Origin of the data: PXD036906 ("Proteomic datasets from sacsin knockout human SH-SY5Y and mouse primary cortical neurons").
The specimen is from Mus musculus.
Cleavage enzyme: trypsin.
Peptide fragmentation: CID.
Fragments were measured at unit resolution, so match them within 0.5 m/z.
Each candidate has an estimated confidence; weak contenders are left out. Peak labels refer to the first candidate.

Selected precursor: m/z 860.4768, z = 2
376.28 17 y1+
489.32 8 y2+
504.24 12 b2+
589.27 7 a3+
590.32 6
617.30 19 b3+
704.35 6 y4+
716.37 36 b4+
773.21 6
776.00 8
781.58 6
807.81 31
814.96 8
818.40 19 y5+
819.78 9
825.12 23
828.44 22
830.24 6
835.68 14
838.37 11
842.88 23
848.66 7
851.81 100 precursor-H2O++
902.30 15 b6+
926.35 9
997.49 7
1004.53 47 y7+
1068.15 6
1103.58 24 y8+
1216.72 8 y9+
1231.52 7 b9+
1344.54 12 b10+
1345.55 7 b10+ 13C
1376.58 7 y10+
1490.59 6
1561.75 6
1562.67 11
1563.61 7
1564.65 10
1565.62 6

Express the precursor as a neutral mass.
Result 1718.939 Da; calc: (m/z − 1.00728) × 2.

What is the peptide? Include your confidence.
1. (tmt)-NC(cam)LVGENNTLK(tmt)	very strong, 99%

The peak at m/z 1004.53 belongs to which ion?
Peak at m/z 1004.53, assigned y7+: the last 7 residues (GENNTLK), charge 1+.